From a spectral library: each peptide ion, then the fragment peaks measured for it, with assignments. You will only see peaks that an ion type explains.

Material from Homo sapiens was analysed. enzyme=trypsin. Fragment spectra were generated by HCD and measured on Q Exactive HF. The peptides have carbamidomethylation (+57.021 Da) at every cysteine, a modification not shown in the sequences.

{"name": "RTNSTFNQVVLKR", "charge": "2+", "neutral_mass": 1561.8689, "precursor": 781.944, "ions": {"112.087": [28, "R-17 immonium"], "120.082": [20, "F immonium"], "157.108": [62, "y1-18"], "158.093": [22, "y1-17"], "175.119": [604, "y1"], "242.186": [33, "internal-LK"], "286.187": [37, "y2-17"], "303.213": [29, "y2"], "399.277": [35, "y3-17"], "416.298": [26, "y3"], "524.759": [21, "b9^2"], "703.882": [35, "y12^2"], "742.496": [72, "y6"], "772.945": [188, "precursor-18^2"], "773.431": [1000, "precursor-17^2"], "949.455": [51, "b8"], "1048.521": [52, "b9"], "1147.595": [74, "b10"], "1191.708": [27, "y10"], "1260.679": [58, "b11"], "1261.674": [79, "b11+i"], "1305.722": [34, "y11"], "1371.759": [61, "b12-17"], "1388.765": [352, "b12"], "1406.775": [69, "y12"]}}
Estimated probability: 99%

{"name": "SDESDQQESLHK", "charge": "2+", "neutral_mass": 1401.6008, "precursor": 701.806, "ions": {"102.055": [306, "E immonium"], "110.072": [202, "H immonium"], "129.103": [540, "y1-18"], "130.086": [193, "y1-17"], "147.113": [511, "y1"], "175.072": [393, "a2"], "203.066": [1000, "b2"], "266.162": [186, "y2-18"], "284.172": [613, "y2"], "314.098": [210, "b3-18"], "332.109": [559, "b3"], "484.290": [393, "y4"], "534.169": [138, "b5"], "536.256": [203, "y9^2"], "600.777": [140, "y10^2"], "613.329": [396, "y5"], "724.361": [168, "y6-17"], "741.392": [293, "y6"], "852.423": [355, "y7-17"], "869.439": [353, "y7"], "984.476": [517, "y8"], "1054.479": [143, "y9-17"], "1071.506": [717, "y9"], "1200.558": [183, "y10"]}}
Estimated probability: 99%

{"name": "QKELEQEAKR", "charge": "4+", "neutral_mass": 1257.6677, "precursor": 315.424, "ions": {"101.071": [200, "a1"], "101.108": [106, "K immonium"], "102.055": [435, "E immonium"], "112.088": [138, "R-17 immonium"], "158.093": [128, "y1-17"], "175.119": [1000, "y1"], "187.630": [138, "y3^2"], "240.135": [298, "b2-17"], "303.213": [171, "y2"], "307.667": [294, "y5-17^2"], "310.923": [132, "precursor-18^4"], "311.169": [96, "precursor-17^4"], "369.181": [211, "b3-17"], "371.697": [444, "y6-18^2"], "374.253": [216, "y3"], "503.293": [193, "y4"], "631.350": [95, "y5"]}}
Estimated probability: 99%

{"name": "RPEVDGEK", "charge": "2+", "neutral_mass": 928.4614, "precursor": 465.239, "ions": {"70.066": [186, "P immonium"], "72.081": [336, "V immonium"], "84.045": [57, "E-18 immonium"], "84.081": [734, "K-17 immonium"], "102.055": [197, "E immonium"], "129.103": [869, "y1-18"], "130.086": [608, "y1-17"], "147.113": [1000, "y1"], "333.177": [451, "y3"], "383.206": [88, "b3"], "456.727": [190, "precursor-17^2"], "482.272": [65, "b4"], "597.299": [632, "b5"], "654.319": [291, "b6"], "755.361": [97, "y7-18"], "773.359": [63, "y7"]}}
Estimated probability: 99%